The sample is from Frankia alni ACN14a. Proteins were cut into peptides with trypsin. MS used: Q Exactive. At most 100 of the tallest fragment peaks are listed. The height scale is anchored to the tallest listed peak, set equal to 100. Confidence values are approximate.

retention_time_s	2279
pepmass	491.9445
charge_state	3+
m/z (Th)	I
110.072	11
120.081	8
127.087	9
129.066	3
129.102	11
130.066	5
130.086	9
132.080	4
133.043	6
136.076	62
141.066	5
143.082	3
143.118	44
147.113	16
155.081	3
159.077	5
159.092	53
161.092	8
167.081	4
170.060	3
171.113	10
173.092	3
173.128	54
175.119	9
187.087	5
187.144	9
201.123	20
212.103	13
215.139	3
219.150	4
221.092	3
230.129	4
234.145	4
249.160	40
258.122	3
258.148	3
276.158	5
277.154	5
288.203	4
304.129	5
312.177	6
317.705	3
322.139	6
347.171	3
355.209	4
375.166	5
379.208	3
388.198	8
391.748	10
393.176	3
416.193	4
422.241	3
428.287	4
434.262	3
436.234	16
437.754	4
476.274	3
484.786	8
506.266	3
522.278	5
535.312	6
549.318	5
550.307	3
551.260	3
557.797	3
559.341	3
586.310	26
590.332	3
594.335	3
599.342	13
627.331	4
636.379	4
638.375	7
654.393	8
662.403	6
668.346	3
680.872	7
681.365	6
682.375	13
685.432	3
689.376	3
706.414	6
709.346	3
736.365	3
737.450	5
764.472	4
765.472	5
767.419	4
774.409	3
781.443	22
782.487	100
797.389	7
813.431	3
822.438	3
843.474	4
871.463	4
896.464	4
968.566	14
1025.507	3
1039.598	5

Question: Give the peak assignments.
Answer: y1 147.113, y4 428.287, y6 685.432, y7 782.487, y7^2 391.748, y8 968.566, y8^2 484.786, y9 1039.598, y11^2 599.342, y12^2 680.872, b2 277.154, b5 506.266, y1-H2O 129.102, y1-NH3 130.086, y7-H2O 764.472, y8-NH3^2 476.274, y11-H2O^2 590.332, a2 249.160, internal GT-H2O 141.066, internal TA-H2O 155.081, internal GT 159.077, internal TA 173.092, internal YG 221.092, internal AW-CO 230.129, internal AW 258.122, internal YGT-H2O 304.129, internal YGT 322.139, internal PTR 355.209, internal YGTA 393.176, internal GTAW 416.193, internal PTRPAL 636.379, imm(Y) 136.076, imm(W) 159.092

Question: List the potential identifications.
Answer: {"IYGTAWPTRPALK": "99%"}

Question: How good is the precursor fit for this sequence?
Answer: The calculated m/z comes out at 491.9453, for an error of -1.6 ppm.

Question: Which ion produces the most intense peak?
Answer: The signal at m/z 782.487 is annotated y7: the last 7 residues (PTRPALK), charge 1+.